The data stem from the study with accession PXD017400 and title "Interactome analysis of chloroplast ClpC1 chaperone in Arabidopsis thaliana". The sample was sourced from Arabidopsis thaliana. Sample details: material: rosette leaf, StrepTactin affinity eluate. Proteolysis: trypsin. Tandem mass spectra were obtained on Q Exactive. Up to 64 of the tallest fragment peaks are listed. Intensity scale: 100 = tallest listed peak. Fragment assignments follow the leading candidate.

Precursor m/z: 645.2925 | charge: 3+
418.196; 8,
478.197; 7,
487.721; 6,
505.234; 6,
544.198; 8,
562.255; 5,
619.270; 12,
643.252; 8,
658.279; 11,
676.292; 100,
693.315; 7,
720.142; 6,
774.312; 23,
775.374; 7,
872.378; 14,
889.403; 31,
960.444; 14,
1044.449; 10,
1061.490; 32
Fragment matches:
  418.196 y4
  562.255 y6 +GS
  619.270 y7 +G
  676.292 y8 +G
  889.403 y10 +NV
  960.444 y11 +A
  1061.490 y12 +T
  774.312 b7
  658.279 y8-H2O
  872.378 y10-NH3
  693.315 y15-H2O²⁺
Rank 1: MVGENNEVTANVGGGSSSN[Ammonia-loss]K
Confidence in the match: tentative, 40%